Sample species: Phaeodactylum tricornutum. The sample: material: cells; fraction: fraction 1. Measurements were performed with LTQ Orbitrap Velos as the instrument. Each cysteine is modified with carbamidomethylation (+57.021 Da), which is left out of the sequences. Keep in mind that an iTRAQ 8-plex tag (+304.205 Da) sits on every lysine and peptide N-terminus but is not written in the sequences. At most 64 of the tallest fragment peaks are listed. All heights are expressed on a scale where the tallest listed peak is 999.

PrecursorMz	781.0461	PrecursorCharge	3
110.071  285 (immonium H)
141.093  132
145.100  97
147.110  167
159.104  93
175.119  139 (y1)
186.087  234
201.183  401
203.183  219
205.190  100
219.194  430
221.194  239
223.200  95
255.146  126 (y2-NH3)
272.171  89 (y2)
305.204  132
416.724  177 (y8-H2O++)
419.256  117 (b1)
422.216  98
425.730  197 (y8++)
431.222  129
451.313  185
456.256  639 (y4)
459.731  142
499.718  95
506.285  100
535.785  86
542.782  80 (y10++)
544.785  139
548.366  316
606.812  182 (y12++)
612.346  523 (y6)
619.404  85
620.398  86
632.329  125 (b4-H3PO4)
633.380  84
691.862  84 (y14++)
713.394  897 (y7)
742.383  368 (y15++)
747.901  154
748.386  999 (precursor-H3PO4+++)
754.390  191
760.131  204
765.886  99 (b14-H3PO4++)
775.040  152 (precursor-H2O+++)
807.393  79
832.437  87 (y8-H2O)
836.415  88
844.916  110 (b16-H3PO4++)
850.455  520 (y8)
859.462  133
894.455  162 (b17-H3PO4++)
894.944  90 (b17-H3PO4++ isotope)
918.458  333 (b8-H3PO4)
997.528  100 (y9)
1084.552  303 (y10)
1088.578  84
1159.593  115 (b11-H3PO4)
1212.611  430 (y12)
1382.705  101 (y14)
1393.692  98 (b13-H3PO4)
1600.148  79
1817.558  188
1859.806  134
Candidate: NS(ph)GSAGTGLGASFHTGVPSPR - low; NSGS(ph)AGTGLGASFHTGVPSPR - low
Positional isomers that this scan does not fully resolve.
Observed mass: 2340.116 Da